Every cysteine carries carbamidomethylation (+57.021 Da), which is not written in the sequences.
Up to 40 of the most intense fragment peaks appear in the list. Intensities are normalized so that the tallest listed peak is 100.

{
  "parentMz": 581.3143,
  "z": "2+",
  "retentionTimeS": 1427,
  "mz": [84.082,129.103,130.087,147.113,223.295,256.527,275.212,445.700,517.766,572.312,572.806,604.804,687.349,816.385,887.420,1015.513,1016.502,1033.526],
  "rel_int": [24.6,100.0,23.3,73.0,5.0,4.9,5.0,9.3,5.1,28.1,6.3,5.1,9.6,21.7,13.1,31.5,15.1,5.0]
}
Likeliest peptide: ASASVRDEAKK [confident, 99%]
Elemental formula: C47H84N16O18
Error: -0.8 ppm
Share of listed intensity explained: 87%
Protein match: Uncharacterized protein (PP_5641, A0A140FWJ4)
Position in protein: 150-160
Residues whose order the peaks leave open: A1-R6
Peak identities:
84.082	imm(K-NH3)
129.103	y1-H2O
130.087	y1-NH3
147.113	y1
275.212	y2
572.312	b6
572.806	precursor-NH3 2+
687.349	b7
816.385	b8
887.420	b9
1015.513	b10

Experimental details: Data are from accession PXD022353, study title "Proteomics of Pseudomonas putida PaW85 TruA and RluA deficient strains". Species: Pseudomonas putida KT2440. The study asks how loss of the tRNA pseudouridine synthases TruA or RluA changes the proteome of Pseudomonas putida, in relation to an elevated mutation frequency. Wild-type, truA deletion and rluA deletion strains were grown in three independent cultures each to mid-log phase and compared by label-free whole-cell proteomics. Digestion was done with trypsin. MS instrument: LTQ Orbitrap XL.